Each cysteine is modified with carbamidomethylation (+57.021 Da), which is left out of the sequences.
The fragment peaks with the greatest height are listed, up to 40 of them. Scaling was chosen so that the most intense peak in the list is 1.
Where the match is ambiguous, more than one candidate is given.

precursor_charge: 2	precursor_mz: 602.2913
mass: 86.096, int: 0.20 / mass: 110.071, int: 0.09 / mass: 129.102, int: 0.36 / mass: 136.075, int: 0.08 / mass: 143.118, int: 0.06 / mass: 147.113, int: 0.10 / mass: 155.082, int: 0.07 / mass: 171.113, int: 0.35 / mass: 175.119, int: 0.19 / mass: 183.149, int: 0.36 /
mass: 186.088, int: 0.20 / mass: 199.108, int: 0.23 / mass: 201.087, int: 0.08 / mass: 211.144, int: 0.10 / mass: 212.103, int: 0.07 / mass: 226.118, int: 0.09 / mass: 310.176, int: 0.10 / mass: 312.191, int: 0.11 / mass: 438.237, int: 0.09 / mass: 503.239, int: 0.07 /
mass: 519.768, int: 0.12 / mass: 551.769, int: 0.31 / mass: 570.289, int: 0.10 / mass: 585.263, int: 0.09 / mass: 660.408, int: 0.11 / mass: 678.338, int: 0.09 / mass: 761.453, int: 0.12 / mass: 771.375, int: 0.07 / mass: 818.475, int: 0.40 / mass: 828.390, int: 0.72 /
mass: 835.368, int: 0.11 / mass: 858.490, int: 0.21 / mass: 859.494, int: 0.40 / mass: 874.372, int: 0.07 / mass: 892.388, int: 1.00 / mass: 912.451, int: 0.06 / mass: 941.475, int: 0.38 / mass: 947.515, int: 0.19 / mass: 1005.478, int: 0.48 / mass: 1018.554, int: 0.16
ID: TPIGSYM[Oxidation]GAYK (0.99)
Modifications: oxidation on M7 | Elemental formula: C54H82N12O17S | Theoretical neutral mass: 1202.5642 Da | Mass error: +3.2 ppm | Intensity explained: 67% | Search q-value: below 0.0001 | From protein: Acetyl-CoA acetyltransferase (TGME49_301120, A0A125YTZ3) | Residues: 31-41 | Species: Toxoplasma gondii
Interpreted peaks: y8 = 892.388 | y8-CH4SO = 828.390 | y9 = 1005.478 | y9-CH4SO = 941.475 | y1-H2O = 129.102 | int(PI-CO) = 183.149 | a2 = 171.113 | y10++ = 551.769 | b2 = 199.108 | immonium L/I = 86.096 | y10-CH4SO++ = 519.768 | b3 = 312.191 | y7 = 835.368 | prec-CH4SO++ = 570.289 | y2 = 310.176 | int(PI) = 211.144 | y1 = 147.113 | y4 = 438.237 | y5 = 585.263 | immonium Y = 136.075 | y8-H2O = 874.372 | y9++ = 503.239

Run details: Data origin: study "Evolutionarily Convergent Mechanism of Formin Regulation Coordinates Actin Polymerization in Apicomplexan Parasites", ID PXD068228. The sample originates from Toxoplasma gondii ME49. Sample details: strain: ME49; extract: in-gel tryptic digest. Proteolysis: trypsin. Source instrument: Orbitrap Eclipse.